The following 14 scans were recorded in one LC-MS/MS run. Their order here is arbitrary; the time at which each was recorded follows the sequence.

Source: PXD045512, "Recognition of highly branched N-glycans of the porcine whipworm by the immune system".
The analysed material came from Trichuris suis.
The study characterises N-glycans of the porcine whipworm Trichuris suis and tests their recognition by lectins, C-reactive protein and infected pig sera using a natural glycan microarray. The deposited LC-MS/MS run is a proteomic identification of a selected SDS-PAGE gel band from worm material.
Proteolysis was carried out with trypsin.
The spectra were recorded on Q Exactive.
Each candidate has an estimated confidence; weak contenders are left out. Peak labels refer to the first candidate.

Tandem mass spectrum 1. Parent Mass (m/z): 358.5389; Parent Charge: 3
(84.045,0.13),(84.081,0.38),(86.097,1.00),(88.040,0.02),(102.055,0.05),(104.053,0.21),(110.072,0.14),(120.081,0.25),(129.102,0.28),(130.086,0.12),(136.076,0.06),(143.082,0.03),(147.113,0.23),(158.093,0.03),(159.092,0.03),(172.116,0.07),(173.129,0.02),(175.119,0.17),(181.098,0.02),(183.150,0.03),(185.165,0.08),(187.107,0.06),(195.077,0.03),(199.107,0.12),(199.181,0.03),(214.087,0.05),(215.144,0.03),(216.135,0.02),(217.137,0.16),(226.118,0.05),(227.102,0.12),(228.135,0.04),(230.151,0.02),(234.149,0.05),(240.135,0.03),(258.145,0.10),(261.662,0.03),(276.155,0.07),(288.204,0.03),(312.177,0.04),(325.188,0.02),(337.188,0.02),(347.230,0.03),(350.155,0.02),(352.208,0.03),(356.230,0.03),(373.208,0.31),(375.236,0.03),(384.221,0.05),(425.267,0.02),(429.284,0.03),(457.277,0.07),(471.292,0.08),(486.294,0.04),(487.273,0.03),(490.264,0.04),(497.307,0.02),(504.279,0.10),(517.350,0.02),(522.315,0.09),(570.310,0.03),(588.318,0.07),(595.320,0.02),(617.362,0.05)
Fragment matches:
mz,ion
147.113,y1
276.155,y2
373.208,y3
187.107,y3²⁺
486.294,y4
230.151,b2
457.277,b5
588.318,b6
129.102,y1-H2O
130.086,y1-NH3
258.145,y2-H2O
570.310,b6-H2O
429.284,a5
199.107,internal PE-CO
227.102,internal PE
228.135,internal GGI
356.230,internal KGGI
84.045,Imm-E-H2O
84.081,Imm-K-NH3
86.097,Imm-L/I
102.055,Imm-E
104.053,Imm-M
Likeliest peptide: TKGGIMIPEK
Estimated confidence: 99%
tR = 22.7 min

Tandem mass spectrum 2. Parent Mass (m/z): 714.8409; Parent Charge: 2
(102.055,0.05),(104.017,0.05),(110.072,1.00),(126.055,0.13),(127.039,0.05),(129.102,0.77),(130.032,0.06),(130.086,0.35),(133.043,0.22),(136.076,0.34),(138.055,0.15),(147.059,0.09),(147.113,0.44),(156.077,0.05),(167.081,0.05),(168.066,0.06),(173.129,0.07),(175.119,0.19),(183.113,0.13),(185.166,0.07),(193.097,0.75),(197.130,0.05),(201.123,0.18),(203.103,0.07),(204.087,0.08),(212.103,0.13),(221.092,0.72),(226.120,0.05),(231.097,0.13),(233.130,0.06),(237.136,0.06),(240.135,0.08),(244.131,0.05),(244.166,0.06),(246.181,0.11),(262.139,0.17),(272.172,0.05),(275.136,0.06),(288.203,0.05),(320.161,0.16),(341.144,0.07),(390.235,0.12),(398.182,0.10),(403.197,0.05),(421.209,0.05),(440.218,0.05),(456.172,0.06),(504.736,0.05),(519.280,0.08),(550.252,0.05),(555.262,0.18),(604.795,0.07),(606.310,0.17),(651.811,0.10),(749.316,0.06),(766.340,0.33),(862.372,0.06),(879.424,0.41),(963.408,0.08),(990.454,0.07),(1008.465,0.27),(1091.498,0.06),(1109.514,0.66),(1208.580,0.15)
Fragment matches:
mz,ion
147.113,y1
262.139,y2
390.235,y3
519.280,y4
606.310,y5
766.340,y6
879.424,y7
440.218,y7²⁺
1008.465,y8
504.736,y8²⁺
1109.514,y9
555.262,y9²⁺
1208.580,y10
604.795,y10²⁺
221.092,b2
320.161,b3
421.209,b4
550.252,b5
129.102,y1-H2O
130.086,y1-NH3
244.131,y2-H2O
749.316,y6-NH3
990.454,y8-H2O
1091.498,y9-H2O
403.197,b4-H2O
193.097,a2
173.129,internal VT-CO
183.113,internal VT-H2O
201.123,internal VT
203.103,internal TE-CO
231.097,internal TE
102.055,Imm-E
133.043,Imm-C(cam)
136.076,Imm-Y
Likeliest peptide: GYVTELC(cam)SEKDK
Estimated confidence: 99%
tR = 23.3 min

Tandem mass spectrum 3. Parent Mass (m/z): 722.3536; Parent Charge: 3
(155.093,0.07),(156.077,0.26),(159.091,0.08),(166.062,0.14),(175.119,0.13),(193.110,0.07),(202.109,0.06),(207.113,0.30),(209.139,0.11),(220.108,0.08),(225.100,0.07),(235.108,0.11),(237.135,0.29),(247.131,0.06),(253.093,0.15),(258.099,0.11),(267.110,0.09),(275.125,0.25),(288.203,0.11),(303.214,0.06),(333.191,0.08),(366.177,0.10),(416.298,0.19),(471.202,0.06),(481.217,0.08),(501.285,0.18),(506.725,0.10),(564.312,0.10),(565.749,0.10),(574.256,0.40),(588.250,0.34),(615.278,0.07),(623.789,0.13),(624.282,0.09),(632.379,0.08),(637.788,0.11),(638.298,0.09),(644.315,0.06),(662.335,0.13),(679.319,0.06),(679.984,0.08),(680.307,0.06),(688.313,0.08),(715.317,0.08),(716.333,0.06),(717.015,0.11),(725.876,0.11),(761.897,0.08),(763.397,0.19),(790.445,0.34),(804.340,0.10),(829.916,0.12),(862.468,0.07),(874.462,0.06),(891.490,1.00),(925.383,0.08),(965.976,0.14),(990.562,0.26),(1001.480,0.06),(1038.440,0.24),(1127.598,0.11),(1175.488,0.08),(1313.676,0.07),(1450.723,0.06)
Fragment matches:
mz,ion
303.214,y2
416.298,y3
632.379,y5
790.445,y7
891.490,y8
990.562,y9
1127.598,y10
564.312,y10²⁺
1313.676,y12
1450.723,y13
725.876,y13²⁺
829.916,y15²⁺
965.976,y18²⁺
1001.480,y19²⁺
235.108,b2
715.317,b7
1038.440,b10
1175.488,b11
588.250,b11²⁺
637.788,b12²⁺
688.313,b13²⁺
874.462,y8-NH3
679.319,b13-H2O²⁺
207.113,a2
209.139,internal HV-CO
225.100,internal DH-CO
237.135,internal HV
253.093,internal DH
Likeliest peptide: YAGNTHAHADHVTGTSELRK
Estimated confidence: 99%
tR = 19.3 min

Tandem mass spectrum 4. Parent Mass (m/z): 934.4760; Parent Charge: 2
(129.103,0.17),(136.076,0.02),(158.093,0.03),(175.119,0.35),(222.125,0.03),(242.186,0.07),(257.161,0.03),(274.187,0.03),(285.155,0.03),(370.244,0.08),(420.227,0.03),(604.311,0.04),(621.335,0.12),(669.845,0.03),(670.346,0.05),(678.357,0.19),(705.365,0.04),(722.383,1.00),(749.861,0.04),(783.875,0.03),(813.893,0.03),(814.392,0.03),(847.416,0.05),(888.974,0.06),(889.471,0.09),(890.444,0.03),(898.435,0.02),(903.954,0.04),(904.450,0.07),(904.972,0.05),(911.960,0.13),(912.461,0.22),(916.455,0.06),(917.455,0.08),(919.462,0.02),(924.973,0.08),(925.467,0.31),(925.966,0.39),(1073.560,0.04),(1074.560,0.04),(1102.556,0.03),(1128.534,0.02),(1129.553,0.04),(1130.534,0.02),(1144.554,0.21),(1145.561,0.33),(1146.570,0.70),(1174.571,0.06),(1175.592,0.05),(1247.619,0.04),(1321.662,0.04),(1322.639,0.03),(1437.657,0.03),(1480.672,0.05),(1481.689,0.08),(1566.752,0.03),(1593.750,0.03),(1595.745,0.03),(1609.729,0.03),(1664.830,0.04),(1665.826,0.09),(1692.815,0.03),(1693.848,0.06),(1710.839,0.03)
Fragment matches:
mz,ion
175.119,y1
274.187,y2
621.335,y5
722.383,y6
669.845,y11²⁺
749.861,y12²⁺
813.893,y13²⁺
242.186,b2
370.244,b3
1146.570,b9
1247.619,b10
1693.848,b14
847.416,b14²⁺
158.093,y1-NH3
257.161,y2-NH3
420.227,y3-NH3
604.311,y5-NH3
705.365,y6-NH3
916.455,y8-H2O
1174.571,y10-NH3
1321.662,y11-NH3
1481.689,y12-NH3
1609.729,y13-NH3
917.455,b7-NH3
1129.553,b9-NH3
925.467,precursor-H2O²⁺
925.966,precursor-NH3²⁺
136.076,Imm-Y
670.346,y11²⁺ isotope
814.392,y13²⁺ isotope
Likeliest peptide: LKQC(cam)FTRPDTPSYVR
Estimated confidence: 99%
tR = 24.5 min

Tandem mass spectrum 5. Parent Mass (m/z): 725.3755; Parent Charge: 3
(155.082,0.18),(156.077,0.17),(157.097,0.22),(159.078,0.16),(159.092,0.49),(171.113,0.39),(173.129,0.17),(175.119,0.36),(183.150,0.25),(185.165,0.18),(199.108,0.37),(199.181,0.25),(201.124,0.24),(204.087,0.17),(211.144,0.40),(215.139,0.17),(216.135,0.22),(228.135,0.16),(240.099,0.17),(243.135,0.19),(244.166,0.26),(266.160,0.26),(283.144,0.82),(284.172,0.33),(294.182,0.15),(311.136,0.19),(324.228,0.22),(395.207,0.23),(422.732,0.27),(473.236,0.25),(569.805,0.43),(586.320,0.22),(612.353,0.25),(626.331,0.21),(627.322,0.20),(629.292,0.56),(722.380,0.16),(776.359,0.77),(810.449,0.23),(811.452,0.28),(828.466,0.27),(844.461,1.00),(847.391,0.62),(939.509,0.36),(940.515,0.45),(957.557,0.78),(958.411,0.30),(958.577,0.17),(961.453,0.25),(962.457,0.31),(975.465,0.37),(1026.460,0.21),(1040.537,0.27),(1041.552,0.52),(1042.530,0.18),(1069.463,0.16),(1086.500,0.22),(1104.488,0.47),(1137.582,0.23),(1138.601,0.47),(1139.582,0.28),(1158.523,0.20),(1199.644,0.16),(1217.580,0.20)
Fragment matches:
mz,ion
284.172,y2
629.292,y5
776.359,y6
847.391,y7
975.465,y8
1104.488,y9
1217.580,y10
157.097,b2
844.461,b8
422.732,b8²⁺
957.557,b9
1199.644,b11
266.160,y2-H2O
395.207,y3-H2O
958.411,y8-NH3
1086.500,y9-H2O
940.515,b9-NH3
216.135,a3
Likeliest peptide: VGSKPLFDLLEQAFSEEHK
Estimated confidence: 99%
tR = 39.0 min

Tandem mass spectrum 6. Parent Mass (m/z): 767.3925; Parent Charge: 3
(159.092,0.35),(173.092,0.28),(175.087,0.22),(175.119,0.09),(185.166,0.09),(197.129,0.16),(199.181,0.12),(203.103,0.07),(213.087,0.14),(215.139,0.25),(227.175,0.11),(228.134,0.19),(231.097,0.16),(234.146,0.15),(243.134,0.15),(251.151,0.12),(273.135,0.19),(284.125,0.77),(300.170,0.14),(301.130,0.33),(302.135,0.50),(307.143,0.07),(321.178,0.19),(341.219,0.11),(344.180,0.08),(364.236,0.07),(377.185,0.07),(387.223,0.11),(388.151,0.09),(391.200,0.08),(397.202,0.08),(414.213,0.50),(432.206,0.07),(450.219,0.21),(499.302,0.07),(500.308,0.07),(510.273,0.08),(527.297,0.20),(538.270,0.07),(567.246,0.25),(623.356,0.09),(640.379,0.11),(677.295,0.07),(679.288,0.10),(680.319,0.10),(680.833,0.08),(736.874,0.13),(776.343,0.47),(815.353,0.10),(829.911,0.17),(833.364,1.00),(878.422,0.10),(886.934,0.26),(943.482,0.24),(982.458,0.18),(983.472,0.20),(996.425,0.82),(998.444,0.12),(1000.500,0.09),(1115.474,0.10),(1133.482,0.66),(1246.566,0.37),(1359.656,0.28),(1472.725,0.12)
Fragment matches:
mz,ion
234.146,y2
321.178,y3
450.219,y4
679.288,y7
776.343,y8
833.364,y9
996.425,y10
1133.482,y11
567.246,y11²⁺
1246.566,y12
1359.656,y13
1472.725,y14
736.874,y14²⁺
829.911,y15²⁺
886.934,y16²⁺
943.482,y17²⁺
173.092,b2
302.135,b3
432.206,y4-H2O
815.353,y9-H2O
1115.474,y11-H2O
878.422,y16-NH3²⁺
284.125,b3-H2O
199.181,internal IL-CO
203.103,internal TE-CO
213.087,internal TE-H2O
215.139,internal EI-CO
227.175,internal IL
228.134,internal LN
231.097,internal TE
243.134,internal EI
251.151,internal LH
273.135,internal NW-CO
300.170,internal WL
301.130,internal NW
341.219,internal ILN
344.180,internal TEI
364.236,internal LLH
414.213,internal LNW
527.297,internal ILNW
159.092,Imm-W
Likeliest peptide: ATEILNWLLLHYGPGGDESSK
Estimated confidence: 99%
tR = 41.7 min

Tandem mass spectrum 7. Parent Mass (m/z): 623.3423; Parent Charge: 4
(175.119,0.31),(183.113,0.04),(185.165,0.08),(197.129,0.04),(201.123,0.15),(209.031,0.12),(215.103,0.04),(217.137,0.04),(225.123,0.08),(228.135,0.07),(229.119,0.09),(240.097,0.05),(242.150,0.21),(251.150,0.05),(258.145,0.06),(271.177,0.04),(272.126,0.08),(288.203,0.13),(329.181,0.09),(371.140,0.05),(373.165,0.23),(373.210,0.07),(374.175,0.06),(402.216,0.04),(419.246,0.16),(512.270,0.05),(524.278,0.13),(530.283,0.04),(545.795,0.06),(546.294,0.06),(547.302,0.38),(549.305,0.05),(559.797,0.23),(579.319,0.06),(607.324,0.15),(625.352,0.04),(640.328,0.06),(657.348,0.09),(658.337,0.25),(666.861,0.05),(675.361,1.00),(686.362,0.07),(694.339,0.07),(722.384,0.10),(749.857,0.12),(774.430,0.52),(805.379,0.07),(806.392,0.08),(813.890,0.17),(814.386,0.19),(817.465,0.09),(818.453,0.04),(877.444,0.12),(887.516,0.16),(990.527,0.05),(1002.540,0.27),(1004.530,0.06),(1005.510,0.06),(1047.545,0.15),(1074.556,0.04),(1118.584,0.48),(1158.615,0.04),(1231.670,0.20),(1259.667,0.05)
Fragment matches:
mz,ion
175.119,y1
288.203,y2
419.246,y3
547.302,y4
675.361,y5
774.430,y6
887.516,y7
1002.540,y8
1259.667,y11
242.150,b2
607.324,b5
817.465,b7
1047.545,b9
524.278,b9²⁺
1118.584,b10
559.797,b10²⁺
1231.670,b11
666.861,b12²⁺
271.177,y2-NH3
402.216,y3-NH3
658.337,y5-NH3
225.123,b2-NH3
686.362,b6-H2O
201.123,internal VE-CO
215.103,internal VD
228.135,internal QV
229.119,internal VE
258.145,internal TGV
272.126,internal GVD
512.270,internal PITEA
625.352,internal PITEAI
Likeliest peptide: LQVEHPITEAITGVDLVQQMIR
Estimated confidence: 99%
tR = 41.7 min

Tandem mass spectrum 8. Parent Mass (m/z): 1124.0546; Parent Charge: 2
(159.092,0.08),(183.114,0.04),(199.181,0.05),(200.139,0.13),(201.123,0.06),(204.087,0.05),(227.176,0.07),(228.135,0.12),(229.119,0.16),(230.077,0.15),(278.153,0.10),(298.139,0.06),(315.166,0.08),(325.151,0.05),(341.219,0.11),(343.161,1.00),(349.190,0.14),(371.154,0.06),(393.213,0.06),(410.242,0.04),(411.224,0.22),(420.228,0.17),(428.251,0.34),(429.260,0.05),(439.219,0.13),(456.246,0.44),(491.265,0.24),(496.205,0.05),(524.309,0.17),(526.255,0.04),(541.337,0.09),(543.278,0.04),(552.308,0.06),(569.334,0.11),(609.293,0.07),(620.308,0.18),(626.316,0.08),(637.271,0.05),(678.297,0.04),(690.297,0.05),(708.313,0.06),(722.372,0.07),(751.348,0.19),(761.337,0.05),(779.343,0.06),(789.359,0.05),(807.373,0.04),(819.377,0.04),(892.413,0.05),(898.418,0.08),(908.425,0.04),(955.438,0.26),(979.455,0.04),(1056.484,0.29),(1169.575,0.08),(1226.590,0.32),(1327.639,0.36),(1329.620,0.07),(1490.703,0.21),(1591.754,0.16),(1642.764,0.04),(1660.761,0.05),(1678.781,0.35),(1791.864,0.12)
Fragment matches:
mz,ion
278.153,y2
349.190,y3
420.228,y4
491.265,y5
620.308,y6
751.348,y7
898.418,y8
955.438,y9
1056.484,y10
1169.575,y11
1226.590,y12
1327.639,y13
1490.703,y14
1591.754,y15
1678.781,y16
1791.864,y17
229.119,b2
343.161,b3
456.246,b4
569.334,b5
1660.761,y16-H2O
325.151,b3-H2O
439.219,b4-NH3
552.308,b5-NH3
201.123,a2
315.166,a3
428.251,a4
541.337,a5
199.181,internal LL-CO
200.139,internal NL-CO
227.176,internal LL
228.135,internal NL
230.077,internal DN
341.219,internal NLL
Likeliest peptide: LDNLLSTYTGLTGFMEAAAMK
Estimated confidence: 99%
tR = 45.6 min

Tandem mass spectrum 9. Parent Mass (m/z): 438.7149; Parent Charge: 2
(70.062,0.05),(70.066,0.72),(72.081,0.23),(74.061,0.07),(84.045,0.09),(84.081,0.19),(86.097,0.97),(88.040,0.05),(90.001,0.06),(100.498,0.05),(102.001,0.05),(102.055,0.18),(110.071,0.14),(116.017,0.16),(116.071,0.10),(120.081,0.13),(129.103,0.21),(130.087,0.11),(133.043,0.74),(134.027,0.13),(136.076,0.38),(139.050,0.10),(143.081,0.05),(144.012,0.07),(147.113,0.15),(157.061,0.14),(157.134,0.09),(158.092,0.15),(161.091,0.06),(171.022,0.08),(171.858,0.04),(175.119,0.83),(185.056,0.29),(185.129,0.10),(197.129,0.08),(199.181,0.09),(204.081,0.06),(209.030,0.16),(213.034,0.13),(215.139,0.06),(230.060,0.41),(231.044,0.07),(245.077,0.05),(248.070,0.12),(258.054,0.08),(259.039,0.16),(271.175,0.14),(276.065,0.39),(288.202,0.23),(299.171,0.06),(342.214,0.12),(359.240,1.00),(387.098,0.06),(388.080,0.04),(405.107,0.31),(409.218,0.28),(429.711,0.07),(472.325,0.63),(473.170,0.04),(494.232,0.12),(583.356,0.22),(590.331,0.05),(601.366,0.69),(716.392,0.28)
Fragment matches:
mz,ion
175.119,y1
288.202,y2
359.240,y3
472.325,y4
601.366,y5
716.392,y6
276.065,b2
405.107,b3
158.092,y1-NH3
271.175,y2-NH3
342.214,y3-NH3
583.356,y5-H2O
258.054,b2-H2O
387.098,b3-H2O
133.043,a1
248.070,a2
429.711,precursor-H2O²⁺
157.134,internal IA-CO
185.129,internal IA
245.077,internal DE
84.045,Imm-E-H2O
86.097,Imm-L/I
88.040,Imm-D
102.055,Imm-E
Likeliest peptide: C(cam)DEIALR
Estimated confidence: 99%
tR = 24.1 min

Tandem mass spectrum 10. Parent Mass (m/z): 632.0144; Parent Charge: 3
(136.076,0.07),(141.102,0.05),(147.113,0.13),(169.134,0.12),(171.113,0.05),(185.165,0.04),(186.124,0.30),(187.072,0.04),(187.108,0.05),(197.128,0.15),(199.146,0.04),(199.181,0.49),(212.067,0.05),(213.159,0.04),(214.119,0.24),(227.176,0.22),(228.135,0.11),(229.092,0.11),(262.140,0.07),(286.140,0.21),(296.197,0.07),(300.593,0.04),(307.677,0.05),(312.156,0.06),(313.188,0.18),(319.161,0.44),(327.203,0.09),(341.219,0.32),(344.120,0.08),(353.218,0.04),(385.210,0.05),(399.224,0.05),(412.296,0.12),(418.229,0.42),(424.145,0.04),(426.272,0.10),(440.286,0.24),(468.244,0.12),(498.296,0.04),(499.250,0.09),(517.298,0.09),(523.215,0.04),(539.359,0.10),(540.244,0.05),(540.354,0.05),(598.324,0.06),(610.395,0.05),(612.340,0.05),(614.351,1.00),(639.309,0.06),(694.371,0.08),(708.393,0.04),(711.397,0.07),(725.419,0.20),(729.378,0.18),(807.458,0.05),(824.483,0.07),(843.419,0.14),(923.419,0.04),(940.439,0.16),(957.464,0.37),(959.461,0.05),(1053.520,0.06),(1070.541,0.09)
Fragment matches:
mz,ion
147.113,y1
262.140,y2
319.161,y3
418.229,y4
517.298,y5
614.351,y6
307.677,y6²⁺
729.378,y7
843.419,y8
957.464,y9
1070.541,y10
227.176,b2
341.219,b3
440.286,b4
539.359,b5
610.395,b6
725.419,b7
824.483,b8
940.439,y9-NH3
1053.520,y10-NH3
708.393,b7-NH3
807.458,b8-NH3
199.181,a2
169.134,internal PV-CO
171.113,internal VA
185.165,internal VI-CO
186.124,internal NV-CO
187.072,internal AD
197.128,internal PV
199.146,internal VV
213.159,internal VI
214.119,internal NV
228.135,internal IN
229.092,internal NN
286.140,internal VAD
296.197,internal PVV
312.156,internal DPV
313.188,internal NVV
327.203,internal INV
344.120,internal NND
353.218,internal PVVG
385.210,internal VVAD
399.224,internal ADVI
426.272,internal INVV
468.244,internal PVVGD
Likeliest peptide: LINVVADVINNDPVVGDK
Estimated confidence: 99%
tR = 38.5 min

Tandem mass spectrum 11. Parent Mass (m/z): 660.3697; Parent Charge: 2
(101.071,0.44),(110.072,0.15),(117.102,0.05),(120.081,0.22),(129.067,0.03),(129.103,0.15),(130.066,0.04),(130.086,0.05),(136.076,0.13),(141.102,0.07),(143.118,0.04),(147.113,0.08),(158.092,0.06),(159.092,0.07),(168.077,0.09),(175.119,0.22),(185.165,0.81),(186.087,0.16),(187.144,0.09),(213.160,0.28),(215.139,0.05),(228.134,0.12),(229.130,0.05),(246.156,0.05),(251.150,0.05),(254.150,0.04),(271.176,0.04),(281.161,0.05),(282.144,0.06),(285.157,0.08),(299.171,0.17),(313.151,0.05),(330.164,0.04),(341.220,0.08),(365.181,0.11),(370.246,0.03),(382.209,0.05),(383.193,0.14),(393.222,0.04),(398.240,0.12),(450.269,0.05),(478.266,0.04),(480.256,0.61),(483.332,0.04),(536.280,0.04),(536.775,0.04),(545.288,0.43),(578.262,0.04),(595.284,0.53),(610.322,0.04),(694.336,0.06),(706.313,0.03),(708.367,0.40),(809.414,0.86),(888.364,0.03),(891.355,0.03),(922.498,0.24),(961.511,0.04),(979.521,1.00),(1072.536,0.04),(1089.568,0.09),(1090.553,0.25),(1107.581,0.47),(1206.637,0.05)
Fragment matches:
mz,ion
175.119,y1
246.156,y2
393.222,y3
480.256,y4
595.284,y5
708.367,y6
809.414,y7
922.498,y8
979.521,y9
1107.581,y10
1206.637,y11
213.160,b2
341.220,b3
398.240,b4
158.092,y1-NH3
229.130,y2-NH3
578.262,y5-NH3
961.511,y9-H2O
1089.568,y10-H2O
1090.553,y10-NH3
545.288,y10-H2O²⁺
185.165,a2
370.246,a4
186.087,internal QG
187.144,internal LT-CO
215.139,internal LT
228.134,internal VQ
285.157,internal VQG
299.171,internal QGL
330.164,internal TID
101.071,Imm-Q
120.081,Imm-F
Likeliest peptide: IVQGLTIDSFAR
Estimated confidence: 99%
tR = 33.3 min

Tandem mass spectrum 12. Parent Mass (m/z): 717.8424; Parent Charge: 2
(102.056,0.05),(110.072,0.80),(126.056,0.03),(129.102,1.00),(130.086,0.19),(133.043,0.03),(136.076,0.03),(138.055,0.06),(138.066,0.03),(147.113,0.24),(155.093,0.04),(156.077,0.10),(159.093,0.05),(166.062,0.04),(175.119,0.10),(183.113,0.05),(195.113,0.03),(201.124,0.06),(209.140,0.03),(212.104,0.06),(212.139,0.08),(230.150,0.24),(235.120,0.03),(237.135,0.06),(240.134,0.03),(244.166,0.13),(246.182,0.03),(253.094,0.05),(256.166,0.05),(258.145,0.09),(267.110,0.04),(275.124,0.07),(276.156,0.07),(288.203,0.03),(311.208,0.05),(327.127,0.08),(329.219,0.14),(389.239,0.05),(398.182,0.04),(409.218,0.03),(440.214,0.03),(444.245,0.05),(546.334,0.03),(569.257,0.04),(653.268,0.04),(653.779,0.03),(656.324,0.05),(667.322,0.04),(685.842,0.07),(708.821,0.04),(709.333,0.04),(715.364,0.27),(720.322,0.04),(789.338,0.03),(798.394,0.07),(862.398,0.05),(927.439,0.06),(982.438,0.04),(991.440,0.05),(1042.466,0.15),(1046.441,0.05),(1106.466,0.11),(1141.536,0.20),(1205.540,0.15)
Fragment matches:
mz,ion
147.113,y1
276.156,y2
389.239,y3
715.364,y6
862.398,y7
991.440,y8
1106.466,y9
1205.540,y10
667.322,y11²⁺
230.150,b2
329.219,b3
444.245,b4
720.322,b6
1046.441,b9
129.102,y1-H2O
130.086,y1-NH3
258.145,y2-H2O
798.394,y7-CH4SO
927.439,y8-CH4SO
1042.466,y9-CH4SO
1141.536,y10-CH4SO
212.139,b2-H2O
311.208,b3-H2O
656.324,b6-CH4SO
685.842,precursor-CH4SO²⁺
709.333,precursor-NH3²⁺
327.127,internal PND
440.214,internal PNDI
569.257,internal PNDIE
102.056,Imm-E
Likeliest peptide: TKVDEM(ox)PNDIEK
Estimated confidence: 99%
tR = 20.2 min

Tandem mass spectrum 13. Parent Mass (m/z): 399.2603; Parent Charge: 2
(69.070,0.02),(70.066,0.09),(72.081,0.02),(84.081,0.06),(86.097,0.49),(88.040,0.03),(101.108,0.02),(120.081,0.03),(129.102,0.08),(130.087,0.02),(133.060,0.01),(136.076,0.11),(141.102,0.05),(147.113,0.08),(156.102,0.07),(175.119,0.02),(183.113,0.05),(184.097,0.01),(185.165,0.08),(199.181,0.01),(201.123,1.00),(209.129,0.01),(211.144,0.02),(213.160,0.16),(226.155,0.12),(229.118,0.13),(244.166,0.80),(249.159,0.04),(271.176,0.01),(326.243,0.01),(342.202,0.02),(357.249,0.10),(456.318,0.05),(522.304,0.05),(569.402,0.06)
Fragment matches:
mz,ion
147.113,y1
244.166,y2
357.249,y3
456.318,y4
569.402,y5
229.118,b2
342.202,b3
129.102,y1-H2O
130.087,y1-NH3
226.155,y2-H2O
88.040,a1
201.123,a2
185.165,internal IV-CO
211.144,internal IP
213.160,internal IV
326.243,internal IIV
70.066,Imm-P
72.081,Imm-V
84.081,Imm-K-NH3
86.097,Imm-L/I
101.108,Imm-K
Likeliest peptide: DIIVIPK
Estimated confidence: 98%
tR = 31.4 min

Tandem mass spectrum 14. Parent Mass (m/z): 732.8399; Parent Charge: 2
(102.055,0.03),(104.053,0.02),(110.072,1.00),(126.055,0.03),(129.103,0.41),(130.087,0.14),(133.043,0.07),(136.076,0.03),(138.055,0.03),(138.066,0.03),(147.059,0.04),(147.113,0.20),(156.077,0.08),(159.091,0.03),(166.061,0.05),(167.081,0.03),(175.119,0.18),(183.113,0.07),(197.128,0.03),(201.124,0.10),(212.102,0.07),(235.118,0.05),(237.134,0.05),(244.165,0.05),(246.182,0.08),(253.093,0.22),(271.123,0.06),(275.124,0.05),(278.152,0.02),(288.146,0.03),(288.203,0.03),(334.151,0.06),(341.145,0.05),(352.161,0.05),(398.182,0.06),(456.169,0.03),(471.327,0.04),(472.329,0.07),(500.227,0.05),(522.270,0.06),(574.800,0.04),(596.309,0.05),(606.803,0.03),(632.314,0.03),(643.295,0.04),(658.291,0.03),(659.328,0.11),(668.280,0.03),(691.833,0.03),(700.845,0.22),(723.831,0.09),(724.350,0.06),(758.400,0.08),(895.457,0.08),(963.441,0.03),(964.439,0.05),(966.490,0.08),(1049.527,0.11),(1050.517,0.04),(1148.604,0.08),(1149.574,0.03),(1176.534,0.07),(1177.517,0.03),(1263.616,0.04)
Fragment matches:
mz,ion
175.119,y1
522.270,y4
659.328,y5
758.400,y6
895.457,y7
966.490,y8
606.803,y10²⁺
253.093,b2
352.161,b3
1049.527,y9-CH4SO
1148.604,y10-CH4SO
574.800,y10-CH4SO²⁺
334.151,b3-H2O
643.295,b6-CH4SO
700.845,precursor-CH4SO²⁺
723.831,precursor-H2O²⁺
102.055,Imm-E
104.053,Imm-M
110.072,Imm-H
Likeliest peptide: HDVM(ox)AHVHAFER
Estimated confidence: 90%
tR = 20.8 min